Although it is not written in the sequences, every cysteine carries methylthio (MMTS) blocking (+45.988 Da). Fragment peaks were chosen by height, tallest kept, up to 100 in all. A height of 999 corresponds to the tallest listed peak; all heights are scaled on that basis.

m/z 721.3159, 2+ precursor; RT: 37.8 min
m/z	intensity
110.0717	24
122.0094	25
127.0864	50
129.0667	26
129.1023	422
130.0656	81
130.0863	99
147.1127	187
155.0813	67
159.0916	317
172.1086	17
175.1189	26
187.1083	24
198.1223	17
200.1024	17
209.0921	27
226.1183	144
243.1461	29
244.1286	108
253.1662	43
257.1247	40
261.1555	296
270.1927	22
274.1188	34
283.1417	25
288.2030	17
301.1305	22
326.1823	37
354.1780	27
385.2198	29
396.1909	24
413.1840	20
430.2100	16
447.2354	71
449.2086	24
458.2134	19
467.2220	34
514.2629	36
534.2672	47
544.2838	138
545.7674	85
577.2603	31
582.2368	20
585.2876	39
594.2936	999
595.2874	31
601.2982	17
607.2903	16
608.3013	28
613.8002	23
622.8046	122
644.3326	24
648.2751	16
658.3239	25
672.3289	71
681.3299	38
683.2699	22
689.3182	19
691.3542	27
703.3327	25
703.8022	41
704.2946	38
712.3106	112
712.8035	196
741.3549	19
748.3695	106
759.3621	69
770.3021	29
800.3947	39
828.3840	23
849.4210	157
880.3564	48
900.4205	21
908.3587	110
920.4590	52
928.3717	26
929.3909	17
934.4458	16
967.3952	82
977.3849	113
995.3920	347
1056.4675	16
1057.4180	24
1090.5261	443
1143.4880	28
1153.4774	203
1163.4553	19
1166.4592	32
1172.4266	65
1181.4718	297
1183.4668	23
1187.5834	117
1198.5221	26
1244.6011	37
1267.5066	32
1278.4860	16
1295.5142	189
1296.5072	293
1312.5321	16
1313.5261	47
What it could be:
  IRDESASCSWNK [99%]
Formula: C58H92N18O21S2
Theoretical neutral mass: 1440.6126 Da
Mass error: +3.2 ppm
Explained intensity: 51%
Cleavages seen: 10 of 11
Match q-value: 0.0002
Species: Rattus norvegicus
Residues whose order the peaks leave open: I1-R2
Fragment assignments: 129.1023 y1-H2O, 130.0863 y1-NH3, 147.1127 y1, 159.0916 imm(W), 243.1461 y2-H2O, 244.1286 y2-NH3, 253.1662 b2-NH3, 261.1555 y2, 270.1927 b2, 385.2198 b3, 430.2100 y3-NH3, 447.2354 y3, 514.2629 b4, 534.2672 y4, 582.2368 b10-H2O++, 601.2982 b5, 644.3326 a6, 672.3289 b6, 683.2699 y5, 712.3106 parent-H2O++, 712.8035 parent-NH3++, 741.3549 b7-H2O, 759.3621 b7, 770.3021 y6, 908.3587 b8, 928.3717 y8, 967.3952 a9, 977.3849 b9-H2O, 995.3920 b9, 1057.4180 y9, 1153.4774 a10, 1163.4553 b10-H2O, 1172.4266 y10, 1181.4718 b10, 1278.4860 b11-NH3, 1295.5142 b11, 1296.5072 b11 M+1

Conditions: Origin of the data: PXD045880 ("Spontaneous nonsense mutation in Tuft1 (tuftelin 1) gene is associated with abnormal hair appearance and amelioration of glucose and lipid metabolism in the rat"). The sample comes from Rattus norvegicus. Recorded for this sample: strain: BXH6 recombinant inbred; material: liver; genotype: wild type. enzyme=trypsin. The instrument was Orbitrap Exploris 480, and the fragmentation method was HCD.